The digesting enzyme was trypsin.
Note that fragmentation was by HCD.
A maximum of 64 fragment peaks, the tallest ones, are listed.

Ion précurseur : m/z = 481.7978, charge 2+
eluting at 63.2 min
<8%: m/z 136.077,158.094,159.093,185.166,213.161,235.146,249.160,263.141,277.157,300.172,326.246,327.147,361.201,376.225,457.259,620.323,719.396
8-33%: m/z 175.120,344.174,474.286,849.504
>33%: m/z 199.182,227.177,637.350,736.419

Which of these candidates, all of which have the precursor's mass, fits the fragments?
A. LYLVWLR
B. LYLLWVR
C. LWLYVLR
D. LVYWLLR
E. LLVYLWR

(E)
b and y ions matched to peaks: 4 for A, 3 for B, 3 for C, 4 for D and 8 for E.

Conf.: confident, 99%
Annotation: 736.419 is y5, 199.182 is a2, 637.350 is y4, 227.177 is b2, 474.286 is y3, 849.504 is y6, 175.120 is y1, 344.174 is y2-17, 361.201 is y2, 235.146 is int VY-28, 263.141 is int VY, 185.166 is int LV-28, 136.077 is imm(Y), 376.225 is int LVY, 326.246 is b3, 457.259 is y3-17, 159.093 is imm(W), 620.323 is y4-17, 213.161 is int LV, 719.396 is y5-17, 300.172 is int LW, 277.157 is int YL, 158.094 is y1-17, 249.160 is int YL-28